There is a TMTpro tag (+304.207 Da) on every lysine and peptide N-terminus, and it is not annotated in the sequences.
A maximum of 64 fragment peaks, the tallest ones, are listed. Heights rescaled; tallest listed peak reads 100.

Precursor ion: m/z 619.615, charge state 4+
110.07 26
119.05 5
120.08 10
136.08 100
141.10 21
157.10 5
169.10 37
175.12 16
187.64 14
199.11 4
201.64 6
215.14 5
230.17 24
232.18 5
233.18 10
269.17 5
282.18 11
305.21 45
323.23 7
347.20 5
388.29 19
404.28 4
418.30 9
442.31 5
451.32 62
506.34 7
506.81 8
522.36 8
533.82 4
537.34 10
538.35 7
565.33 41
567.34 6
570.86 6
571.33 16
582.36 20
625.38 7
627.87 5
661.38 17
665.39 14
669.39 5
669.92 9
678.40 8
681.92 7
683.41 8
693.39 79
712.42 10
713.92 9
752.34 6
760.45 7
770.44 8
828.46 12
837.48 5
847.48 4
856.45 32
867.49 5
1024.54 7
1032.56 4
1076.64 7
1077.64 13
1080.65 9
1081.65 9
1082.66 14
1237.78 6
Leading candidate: PYQYPALTPEQKK, probability 99%
Mods: only the fixed ones
Monoisotopic mass: 2474.4355 Da
Explained intensity: 56%
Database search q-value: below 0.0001
Protein match: Fructose-bisphosphate aldolase A (ALDOA, P04075)
Residues: 2-14
Species: Homo sapiens
Annotation: immonium Y at 136.08 | b3 at 693.39 | y1 at 451.32 | whole tag at 305.21 | b2 at 565.33 | internal PA at 169.10 | b4 at 856.45 | internal PA-CO at 141.10 | a3 at 665.39 | a4 at 828.46 | internal PAL at 282.18 | a2 at 537.34 | y6++ at 669.92 | y3++ at 506.34 | b6 at 1024.54 | y4++ at 570.86 | y5 at 1237.78 | internal LT at 215.14 | y2++ at 442.31 | internal TP at 199.11

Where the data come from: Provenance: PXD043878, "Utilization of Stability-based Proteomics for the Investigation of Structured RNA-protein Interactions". Sample organism: Homo sapiens. Conditions of this sample: strain: LNCaP; material: nuclear lysate. The peptides result from digestion with trypsin. Which instrument and fragmentation? Orbitrap Exploris 480 and HCD.